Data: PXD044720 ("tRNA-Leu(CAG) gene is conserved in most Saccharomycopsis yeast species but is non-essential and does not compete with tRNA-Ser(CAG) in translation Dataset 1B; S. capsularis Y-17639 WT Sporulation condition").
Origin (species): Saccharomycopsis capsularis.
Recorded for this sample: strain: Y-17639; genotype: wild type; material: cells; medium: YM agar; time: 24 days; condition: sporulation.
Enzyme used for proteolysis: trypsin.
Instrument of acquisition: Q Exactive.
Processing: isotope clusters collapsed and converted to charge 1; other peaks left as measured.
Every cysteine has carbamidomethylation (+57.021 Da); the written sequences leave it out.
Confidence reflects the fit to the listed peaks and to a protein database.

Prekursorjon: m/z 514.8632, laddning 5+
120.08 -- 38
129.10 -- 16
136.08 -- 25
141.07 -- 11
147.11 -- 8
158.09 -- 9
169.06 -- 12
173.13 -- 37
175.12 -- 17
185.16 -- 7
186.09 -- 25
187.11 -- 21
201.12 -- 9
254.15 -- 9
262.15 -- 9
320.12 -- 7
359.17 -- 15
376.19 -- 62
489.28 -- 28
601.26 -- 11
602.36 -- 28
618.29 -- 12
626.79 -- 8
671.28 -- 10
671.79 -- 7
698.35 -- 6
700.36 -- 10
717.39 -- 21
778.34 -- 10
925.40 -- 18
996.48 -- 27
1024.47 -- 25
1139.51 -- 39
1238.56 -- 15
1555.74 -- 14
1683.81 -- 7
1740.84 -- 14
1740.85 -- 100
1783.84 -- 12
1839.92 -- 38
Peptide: ANIDGFLVGGASLKPEFVDIINSR + a calcium ion in place of two protons (+37.947 Da) (site open)
Assignment confidence: low
Labelled peaks:
- y1, 175.12
- y2, 262.15
- y3, 376.19
- y4, 489.28
- y5, 602.36
- y6, 717.39
- y16, 1740.85
- y17, 1839.92
- b2, 186.09
- b6, 618.29
- y3-17, 359.17
- y6-17, 700.36
- b2-17, 169.06
- b6-17, 601.26
- a2, 158.09
- internal-SL-28, 173.13
- internal-SL, 201.12
- internal-DGF, 320.12
- immonium F, 120.08